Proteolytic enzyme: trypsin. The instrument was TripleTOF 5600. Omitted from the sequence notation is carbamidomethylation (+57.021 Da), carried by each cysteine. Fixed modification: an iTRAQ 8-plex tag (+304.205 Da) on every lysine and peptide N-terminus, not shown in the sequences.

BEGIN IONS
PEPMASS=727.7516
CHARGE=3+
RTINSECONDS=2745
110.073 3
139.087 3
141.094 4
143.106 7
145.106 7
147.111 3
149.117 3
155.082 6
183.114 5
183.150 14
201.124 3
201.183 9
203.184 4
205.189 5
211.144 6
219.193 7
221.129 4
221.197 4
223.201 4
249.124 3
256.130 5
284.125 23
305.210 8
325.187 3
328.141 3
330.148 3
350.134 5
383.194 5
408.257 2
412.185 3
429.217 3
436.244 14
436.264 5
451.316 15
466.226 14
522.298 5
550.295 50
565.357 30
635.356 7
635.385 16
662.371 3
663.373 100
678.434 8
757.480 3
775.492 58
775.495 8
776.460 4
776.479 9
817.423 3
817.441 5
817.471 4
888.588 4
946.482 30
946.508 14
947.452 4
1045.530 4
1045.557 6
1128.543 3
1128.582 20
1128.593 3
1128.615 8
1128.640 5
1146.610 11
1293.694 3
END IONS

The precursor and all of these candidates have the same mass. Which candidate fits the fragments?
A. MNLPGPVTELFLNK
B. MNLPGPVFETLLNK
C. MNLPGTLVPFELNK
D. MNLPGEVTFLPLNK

D, i.e. MNLPGEVTFLPLNK.

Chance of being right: 99%
Matched peaks:
  451.316 y1+
  565.357 y2+
  678.434 y3+
  775.495 y4+
  888.588 y5+
  550.295 b2+
  663.373 b3+
  817.441 b5+
  946.508 b6+
  1045.557 b7+
  1146.610 b8+
  1293.694 b9+
  757.480 y4-H2O+
  1128.593 b8-H2O+
  408.257 a1+
  522.298 a2+
  635.385 a3+
  155.082 int. PG
  183.114 int. VT-H2O
  201.124 int. VT
  211.144 int. LP
  221.129 int. TF-CO
  249.124 int. TF
  284.125 int. PGE
  325.187 int. NLP
  383.194 int. PGEV
  305.210 tag ion